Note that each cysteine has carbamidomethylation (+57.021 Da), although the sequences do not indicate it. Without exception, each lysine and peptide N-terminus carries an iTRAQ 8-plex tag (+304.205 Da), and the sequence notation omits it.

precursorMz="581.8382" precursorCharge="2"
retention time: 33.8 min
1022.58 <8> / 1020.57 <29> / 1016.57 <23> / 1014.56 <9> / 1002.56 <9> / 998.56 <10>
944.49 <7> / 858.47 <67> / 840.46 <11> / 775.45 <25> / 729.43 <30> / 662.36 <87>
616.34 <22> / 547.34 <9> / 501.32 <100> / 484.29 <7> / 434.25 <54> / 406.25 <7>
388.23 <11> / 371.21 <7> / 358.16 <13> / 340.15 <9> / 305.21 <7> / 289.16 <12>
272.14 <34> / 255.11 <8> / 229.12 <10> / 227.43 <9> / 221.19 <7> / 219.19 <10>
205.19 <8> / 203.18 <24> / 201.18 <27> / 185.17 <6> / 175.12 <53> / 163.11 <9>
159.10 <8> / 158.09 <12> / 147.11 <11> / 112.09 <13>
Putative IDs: {"EIDLVNR": "almost certain, 99%"}
Elemental formula: C43[13C]7H87N14[15N]O16
Calculated mass: 1161.6660 Da
Mass error: -3.6 ppm
Explained intensity: 59%
Cleavages seen: 6 of 6
Measured neutral mass: 1161.662 Da
Residues whose order the peaks leave open: none
Interpreted peaks: 112.09 is imm R-NH3, 158.09 is y1-NH3+, 175.12 is y1+, 272.14 is y2-NH3+, 289.16 is y2+, 371.21 is y3-NH3+, 388.23 is y3+, 406.25 is a1+, 434.25 is b1+, 484.29 is y4-NH3+, 501.32 is y4+, 547.34 is b2+, 616.34 is y5+, 662.36 is b3+, 729.43 is y6+, 775.45 is b4+

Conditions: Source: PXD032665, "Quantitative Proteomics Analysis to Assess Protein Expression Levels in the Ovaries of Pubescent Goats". The sample is from Capra hircus. Experimental condition: strain: Anhui white goat; material: ovary; itraq mix: prepubertal and pubertal ovaries. Proteins were digested with trypsin. These spectra were measured on Q Exactive HF.